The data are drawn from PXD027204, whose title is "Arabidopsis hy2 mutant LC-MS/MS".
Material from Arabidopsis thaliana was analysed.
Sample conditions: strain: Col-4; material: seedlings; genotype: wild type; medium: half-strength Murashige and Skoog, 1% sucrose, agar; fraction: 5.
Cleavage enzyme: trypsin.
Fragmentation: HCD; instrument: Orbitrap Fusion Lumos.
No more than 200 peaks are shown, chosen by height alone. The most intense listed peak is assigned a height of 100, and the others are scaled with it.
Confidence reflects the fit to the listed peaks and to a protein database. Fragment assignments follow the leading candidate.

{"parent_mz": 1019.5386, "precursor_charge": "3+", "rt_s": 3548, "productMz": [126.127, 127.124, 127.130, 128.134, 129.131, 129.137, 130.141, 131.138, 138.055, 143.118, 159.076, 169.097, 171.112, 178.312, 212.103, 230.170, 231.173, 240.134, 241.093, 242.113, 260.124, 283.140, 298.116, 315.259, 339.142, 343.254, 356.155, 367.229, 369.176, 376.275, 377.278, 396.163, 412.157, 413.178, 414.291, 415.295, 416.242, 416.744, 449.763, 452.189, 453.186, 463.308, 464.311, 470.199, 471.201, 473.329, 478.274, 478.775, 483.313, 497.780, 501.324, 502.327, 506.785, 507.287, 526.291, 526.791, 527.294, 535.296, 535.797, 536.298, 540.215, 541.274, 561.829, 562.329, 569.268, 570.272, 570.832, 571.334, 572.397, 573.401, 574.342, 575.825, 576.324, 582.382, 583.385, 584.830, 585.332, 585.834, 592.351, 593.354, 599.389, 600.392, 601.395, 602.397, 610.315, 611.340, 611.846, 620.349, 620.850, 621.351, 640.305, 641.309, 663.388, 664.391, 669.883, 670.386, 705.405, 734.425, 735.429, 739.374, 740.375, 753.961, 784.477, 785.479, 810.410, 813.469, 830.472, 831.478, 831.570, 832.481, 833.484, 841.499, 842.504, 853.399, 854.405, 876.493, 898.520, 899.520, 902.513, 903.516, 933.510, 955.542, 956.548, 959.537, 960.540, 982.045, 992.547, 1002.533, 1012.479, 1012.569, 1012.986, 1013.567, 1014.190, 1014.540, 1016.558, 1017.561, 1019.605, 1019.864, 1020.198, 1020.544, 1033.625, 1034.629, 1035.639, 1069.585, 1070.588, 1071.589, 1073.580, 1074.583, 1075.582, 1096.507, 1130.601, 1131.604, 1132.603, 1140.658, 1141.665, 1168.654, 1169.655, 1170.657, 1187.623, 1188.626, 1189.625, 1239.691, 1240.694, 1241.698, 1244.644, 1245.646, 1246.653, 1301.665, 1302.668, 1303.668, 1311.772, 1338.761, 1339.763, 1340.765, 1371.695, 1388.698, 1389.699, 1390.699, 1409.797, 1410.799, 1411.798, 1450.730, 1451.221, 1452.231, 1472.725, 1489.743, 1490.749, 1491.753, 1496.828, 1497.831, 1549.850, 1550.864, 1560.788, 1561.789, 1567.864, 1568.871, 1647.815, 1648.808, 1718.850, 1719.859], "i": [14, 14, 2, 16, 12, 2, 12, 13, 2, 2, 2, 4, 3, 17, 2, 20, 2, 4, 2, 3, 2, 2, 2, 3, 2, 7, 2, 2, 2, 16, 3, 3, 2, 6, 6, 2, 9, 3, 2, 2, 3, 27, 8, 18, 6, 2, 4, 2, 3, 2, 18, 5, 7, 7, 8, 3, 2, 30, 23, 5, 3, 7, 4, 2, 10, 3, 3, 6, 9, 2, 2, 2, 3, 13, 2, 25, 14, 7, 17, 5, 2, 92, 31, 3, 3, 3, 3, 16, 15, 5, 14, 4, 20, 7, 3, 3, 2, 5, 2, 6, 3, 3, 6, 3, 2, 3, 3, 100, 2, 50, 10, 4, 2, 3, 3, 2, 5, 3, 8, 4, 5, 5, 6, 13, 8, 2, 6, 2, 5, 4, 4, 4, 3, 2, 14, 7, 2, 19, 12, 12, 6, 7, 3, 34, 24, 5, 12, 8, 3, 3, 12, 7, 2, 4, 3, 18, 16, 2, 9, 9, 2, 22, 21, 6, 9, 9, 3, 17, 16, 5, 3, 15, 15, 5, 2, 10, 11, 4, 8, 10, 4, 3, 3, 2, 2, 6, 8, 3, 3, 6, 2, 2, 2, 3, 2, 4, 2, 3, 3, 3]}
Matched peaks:
* 126.127 = reporter
* 127.124 = reporter
* 127.130 = reporter
* 128.134 = reporter
* 129.131 = reporter
* 129.137 = reporter
* 130.141 = reporter
* 131.138 = reporter
* 143.118 = internal VA-CO
* 159.076 = internal AS
* 169.097 = internal AP
* 171.112 = internal VA
* 230.170 = intact tag
* 231.173 = intact tag 13C
* 240.134 = internal APA
* 242.113 = internal PSG
* 260.124 = internal SAT
* 283.140 = internal GGAP
* 315.259 = a1
* 343.254 = b1
* 356.155 = internal PSGGG
* 369.176 = internal PAAE
* 376.275 = y1
* 377.278 = y1 13C
* 413.178 = internal PSGGGG
* 414.291 = b2
* 415.295 = b2 13C
* 416.242 = y6²⁺
* 416.744 = y6²⁺ 13C
* 463.308 = y2
* 464.311 = y2 13C
* 473.329 = a3
* 483.313 = b3-H2O
* 501.324 = b3
* 502.327 = b3 13C
* 572.397 = a4
* 573.401 = a4 13C
* 574.342 = y3-H2O
* 582.382 = b4-H2O
* 583.385 = b4-H2O 13C
* 592.351 = y3
* 593.354 = y3 13C
* 600.392 = b4
* 601.395 = b4 13C
* 602.397 = b4 13C2
* 663.388 = y4
* 664.391 = y4 13C
* 734.425 = y5
* 735.429 = y5 13C
* 784.477 = b6
* 785.479 = b6 13C
* 813.469 = y6-H2O
* 831.478 = y6
* 832.481 = y6 13C
* 833.484 = y6 13C2
* 841.499 = b7
* 842.504 = b7 13C
* 898.520 = b8
* 899.520 = b8 13C
* 902.513 = y7
* 903.516 = y7 13C
* 955.542 = b9
* 959.537 = y8
* 960.540 = y8 13C
* 1012.569 = b10
* 1013.567 = b10 13C
* 1016.558 = y9
* 1017.561 = y9 13C
* 1069.585 = b11
* 1070.588 = b11 13C
* 1071.589 = b11 13C2
* 1073.580 = y10
* 1074.583 = y10 13C
* 1075.582 = y10 13C2
* 1130.601 = y11
* 1131.604 = y11 13C
* 1132.603 = y11 13C2
* 1140.658 = a12
* 1141.665 = a12 13C
* 1168.654 = b12
* 1169.655 = b12 13C
* 1170.657 = b12 13C2
* 1187.623 = y12
* 1188.626 = y12 13C
* 1189.625 = y12 13C2
* 1239.691 = b13
* 1240.694 = b13 13C
* 1241.698 = b13 13C2
* 1244.644 = y13
* 1245.646 = y13 13C
* 1246.653 = y13 13C2
* 1301.665 = y14
* 1302.668 = y14 13C
* 1303.668 = y14 13C2
* 1338.761 = b14
* 1339.763 = b14 13C
* 1340.765 = b14 13C2
* 1388.698 = y15
* 1389.699 = y15 13C
* 1390.699 = y15 13C2
* 1409.797 = b15
* 1410.799 = b15 13C
* 1411.798 = b15 13C2
* 1472.725 = y16-NH3
* 1489.743 = y16
* 1490.749 = y16 13C
* 1491.753 = y16 13C2
* 1496.828 = b16
* 1497.831 = b16 13C
* 1549.850 = b17-H2O
* 1550.864 = b17-H2O 13C
* 1560.788 = y17
* 1561.789 = y17 13C
* 1567.864 = b17
* 1568.871 = b17 13C
* 1647.815 = y18
* 1648.808 = y18 13C
* 1718.850 = y19
* 1719.859 = y19 13C
Leading candidate: [TMT6plex]-LASVPSGGGGGVAVASATSGGGGGGGAPAAESK[TMT6plex] [99%]
Elemental formula: C122[13C]8H216N36[15N]2O46; Theoretical neutral mass: 3055.5940 Da; Precursor error: -0.0 ppm; Share of listed intensity explained: 71%; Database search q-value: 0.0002; Measured neutral mass: 3055.594 Da; Order taken from the database: P5-S6